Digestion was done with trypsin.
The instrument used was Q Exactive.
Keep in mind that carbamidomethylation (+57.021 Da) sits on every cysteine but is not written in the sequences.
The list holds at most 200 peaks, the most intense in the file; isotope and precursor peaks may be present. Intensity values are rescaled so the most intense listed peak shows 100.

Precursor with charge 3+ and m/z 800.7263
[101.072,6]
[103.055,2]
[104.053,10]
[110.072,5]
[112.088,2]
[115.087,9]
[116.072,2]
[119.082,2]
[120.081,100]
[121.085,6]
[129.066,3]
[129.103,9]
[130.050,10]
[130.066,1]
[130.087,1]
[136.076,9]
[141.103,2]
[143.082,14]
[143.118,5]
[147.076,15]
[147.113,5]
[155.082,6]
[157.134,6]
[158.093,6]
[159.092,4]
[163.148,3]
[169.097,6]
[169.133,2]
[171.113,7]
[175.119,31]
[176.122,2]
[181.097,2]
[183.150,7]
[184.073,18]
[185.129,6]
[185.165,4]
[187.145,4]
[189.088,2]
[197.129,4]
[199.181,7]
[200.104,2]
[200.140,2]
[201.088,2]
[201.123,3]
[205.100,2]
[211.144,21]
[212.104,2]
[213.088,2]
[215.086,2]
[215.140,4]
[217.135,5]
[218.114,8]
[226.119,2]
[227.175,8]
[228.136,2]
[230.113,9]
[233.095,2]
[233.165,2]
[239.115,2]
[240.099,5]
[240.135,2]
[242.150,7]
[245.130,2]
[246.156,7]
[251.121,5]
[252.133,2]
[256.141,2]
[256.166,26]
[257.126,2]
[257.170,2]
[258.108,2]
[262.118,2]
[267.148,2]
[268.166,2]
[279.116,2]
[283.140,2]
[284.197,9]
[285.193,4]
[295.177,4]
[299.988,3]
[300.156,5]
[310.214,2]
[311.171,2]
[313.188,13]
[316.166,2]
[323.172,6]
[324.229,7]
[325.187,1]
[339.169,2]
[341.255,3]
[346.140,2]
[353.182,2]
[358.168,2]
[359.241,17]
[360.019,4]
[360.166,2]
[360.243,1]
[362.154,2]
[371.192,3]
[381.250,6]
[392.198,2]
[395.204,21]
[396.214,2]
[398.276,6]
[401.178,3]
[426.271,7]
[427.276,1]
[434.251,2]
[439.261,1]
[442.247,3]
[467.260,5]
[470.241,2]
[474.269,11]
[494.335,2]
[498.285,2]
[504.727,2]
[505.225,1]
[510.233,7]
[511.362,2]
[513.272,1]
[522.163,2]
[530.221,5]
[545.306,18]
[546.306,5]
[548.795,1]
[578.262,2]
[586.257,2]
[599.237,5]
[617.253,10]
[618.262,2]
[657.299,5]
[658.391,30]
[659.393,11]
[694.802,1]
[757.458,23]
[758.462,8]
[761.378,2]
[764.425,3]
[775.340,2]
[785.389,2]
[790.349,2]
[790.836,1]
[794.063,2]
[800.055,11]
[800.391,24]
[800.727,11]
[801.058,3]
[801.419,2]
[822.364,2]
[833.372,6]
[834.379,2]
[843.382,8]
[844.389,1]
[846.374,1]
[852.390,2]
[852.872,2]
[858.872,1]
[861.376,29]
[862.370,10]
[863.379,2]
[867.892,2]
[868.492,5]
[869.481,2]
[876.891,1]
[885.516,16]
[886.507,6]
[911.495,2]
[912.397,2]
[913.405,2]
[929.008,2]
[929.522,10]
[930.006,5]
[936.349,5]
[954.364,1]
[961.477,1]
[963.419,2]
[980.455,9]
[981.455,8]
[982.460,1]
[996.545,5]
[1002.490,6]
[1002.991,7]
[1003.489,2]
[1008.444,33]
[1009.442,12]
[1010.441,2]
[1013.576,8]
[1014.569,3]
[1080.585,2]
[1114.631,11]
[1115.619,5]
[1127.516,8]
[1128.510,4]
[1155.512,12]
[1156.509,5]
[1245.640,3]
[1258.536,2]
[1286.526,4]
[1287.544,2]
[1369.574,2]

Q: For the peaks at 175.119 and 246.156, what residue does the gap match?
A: Measured gap 71.037 versus residue mass 71.037: a match to alanine (A).

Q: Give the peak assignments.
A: y1 175.119 | y2 246.156 | y3 359.241 | y4 474.269 | y5 545.306 | y6 658.391 | y7 757.458 | y8 885.516 | y9 1013.576 | y10 1114.631 | b3 401.178 | b4 530.221 | b5 617.253 | b7 861.376 | b8 1008.444 | b8(2+) 504.727 | b9 1155.512 | b9(2+) 578.262 | b13(2+) 822.364 | y1-NH3 158.093 | y8-NH3 868.492 | y9-NH3 996.545 | y9-H2O(2+) 498.285 | b5-H2O 599.237 | a8 980.455 | a9 1127.516 | precursor(3+) 800.727 | internal LA-CO 157.134 | internal LA 185.129 | internal QV-CO 200.140 | internal MT-CO 205.100 | internal TQ-H2O 212.104 | internal MT-H2O 215.086 | internal PF-CO 217.135 | internal QV 228.136 | internal TQ 230.113 | internal MT 233.095 | internal PF 245.130 | internal FM-CO 251.121 | internal QQ 257.126 | internal FM 279.116 | internal VLA 284.197 | internal LAD 300.156 | internal ADIA 371.192 | internal PFF 392.198 | Q immonium 101.072 | M immonium 104.053 | R-NH3 immonium 112.088 | F immonium 120.081 | F immonium M+1 121.085 | y1 M+1 176.122 | y3 M+1 360.243 | b8(2+) M+1 505.225 | y5 M+1 546.306 | b5 M+1 618.262 | y6 M+1 659.393 | y7 M+1 758.462 | precursor(3+) M+1 801.058 | a8 M+1 981.455 | a8 M+2 982.460 | b8 M+1 1009.442 | b8 M+2 1010.441 | a9 M+1 1128.510 | b9 M+1 1156.509

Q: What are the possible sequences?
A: {"REDESPFFFMTQQVLADIAR": 0.99}

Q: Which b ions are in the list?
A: b3, b4, b5, b7, b8, b9 and b13.

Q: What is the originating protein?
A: Exosome complex exonuclease Rrp6 (NCU02256, Q7S5A8), residues 473 to 492.

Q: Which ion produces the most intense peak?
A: m/z 120.081 is F immonium: the immonium ion of phenylalanine.